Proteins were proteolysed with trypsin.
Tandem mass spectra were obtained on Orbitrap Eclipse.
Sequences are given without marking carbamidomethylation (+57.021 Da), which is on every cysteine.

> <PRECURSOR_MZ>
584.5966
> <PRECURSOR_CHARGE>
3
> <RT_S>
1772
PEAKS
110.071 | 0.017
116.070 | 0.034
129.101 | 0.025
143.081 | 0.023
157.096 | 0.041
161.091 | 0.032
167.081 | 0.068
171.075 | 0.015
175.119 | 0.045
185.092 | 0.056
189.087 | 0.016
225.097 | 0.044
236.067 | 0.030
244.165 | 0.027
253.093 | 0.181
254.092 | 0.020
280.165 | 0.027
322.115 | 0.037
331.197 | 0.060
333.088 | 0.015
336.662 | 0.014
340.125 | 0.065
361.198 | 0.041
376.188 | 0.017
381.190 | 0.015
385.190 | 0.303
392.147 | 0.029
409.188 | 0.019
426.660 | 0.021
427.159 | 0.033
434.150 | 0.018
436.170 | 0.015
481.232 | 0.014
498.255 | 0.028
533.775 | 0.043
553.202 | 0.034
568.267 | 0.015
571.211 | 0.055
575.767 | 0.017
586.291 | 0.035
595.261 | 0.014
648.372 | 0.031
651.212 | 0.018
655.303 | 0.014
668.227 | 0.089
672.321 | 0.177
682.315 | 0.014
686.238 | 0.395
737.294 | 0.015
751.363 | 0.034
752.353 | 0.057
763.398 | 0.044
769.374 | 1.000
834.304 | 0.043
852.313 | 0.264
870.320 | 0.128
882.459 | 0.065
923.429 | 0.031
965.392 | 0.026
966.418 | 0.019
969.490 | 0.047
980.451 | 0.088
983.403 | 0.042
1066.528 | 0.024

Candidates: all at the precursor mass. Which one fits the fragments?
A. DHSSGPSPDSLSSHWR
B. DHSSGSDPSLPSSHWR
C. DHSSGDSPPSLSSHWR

Pick B, DHSSGSDPSLPSSHWR. b and y ions with a match: 8 for A, 18 for B and 13 for C.

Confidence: confident, 99%
Ions assigned: 110.071 [Imm-H], 157.096 [int. PS-28], 167.081 [int. PS-18], 175.119 [y1], 185.092 [int. PS], 225.097 [a2], 253.093 [b2], 322.115 [b3-18], 336.662 [y5^2], 340.125 [b3], 361.198 [y2], 376.188 [y6-18^2], 385.190 [y6^2], 392.147 [b8^2], 426.660 [b9-18^2], 427.159 [b4], 481.232 [y3-17], 498.255 [y3], 533.775 [y9^2], 553.202 [b6-18], 568.267 [y4-17], 571.211 [b6], 595.261 [int. PSSHW], 668.227 [b7-18], 672.321 [y5], 686.238 [b7], 751.363 [y6-18], 752.353 [y6-17], 769.374 [y6], 852.313 [b9-18], 870.320 [b9], 882.459 [y7], 965.392 [b10-18], 969.490 [y8], 983.403 [b10]